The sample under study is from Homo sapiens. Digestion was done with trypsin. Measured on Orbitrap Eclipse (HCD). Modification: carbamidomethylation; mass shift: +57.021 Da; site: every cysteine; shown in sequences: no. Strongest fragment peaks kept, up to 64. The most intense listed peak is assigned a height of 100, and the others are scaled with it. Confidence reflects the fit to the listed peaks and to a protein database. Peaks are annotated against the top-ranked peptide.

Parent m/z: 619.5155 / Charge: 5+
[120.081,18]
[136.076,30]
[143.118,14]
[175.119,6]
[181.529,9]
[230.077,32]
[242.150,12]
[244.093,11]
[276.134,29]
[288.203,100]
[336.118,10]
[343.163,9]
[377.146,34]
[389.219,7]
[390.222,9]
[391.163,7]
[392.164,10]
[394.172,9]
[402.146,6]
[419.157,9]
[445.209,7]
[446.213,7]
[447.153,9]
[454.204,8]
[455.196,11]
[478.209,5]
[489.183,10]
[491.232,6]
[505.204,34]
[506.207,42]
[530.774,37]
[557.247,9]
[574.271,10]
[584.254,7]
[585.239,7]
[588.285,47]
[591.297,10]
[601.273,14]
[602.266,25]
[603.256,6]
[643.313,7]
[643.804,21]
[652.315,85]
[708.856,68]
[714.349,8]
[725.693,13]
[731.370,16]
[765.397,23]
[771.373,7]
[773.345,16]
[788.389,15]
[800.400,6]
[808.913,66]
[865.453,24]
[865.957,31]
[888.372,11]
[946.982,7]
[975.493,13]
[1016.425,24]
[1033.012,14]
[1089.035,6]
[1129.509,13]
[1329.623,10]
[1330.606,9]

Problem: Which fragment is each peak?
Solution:
y(1) 175.119
y(2) 288.203
y(9)^2 530.774
y(10)^2 588.285
y(11)^2 652.315
y(12)^2 708.856
y(13)^2 765.397
y(14)^2 808.913
y(15)^2 865.453
y(16)^2 946.982
y(17)^2 975.493
y(18)^2 1033.012
b(2) 230.077
b(3) 377.146
b(4) 505.204
b(6) 731.370
b(7) 788.389
y(11)-18^2 643.313
y(11)-17^2 643.804
y(14)-17^2 800.400
b(6)-17 714.349
b(7)-17 771.373
internal QL 242.150
internal QD 244.093
internal FQ 276.134
internal DGY 336.118
internal FQL 389.219
internal DFQ 391.163
Imm-F 120.081
Imm-Y 136.076
y(15)^2 iso1 865.957

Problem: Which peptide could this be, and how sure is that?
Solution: NDFQLIGIQDGYLSLLQDSGEVREDLR (99%)

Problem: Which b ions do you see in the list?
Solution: b2, b3, b4, b6 and b7.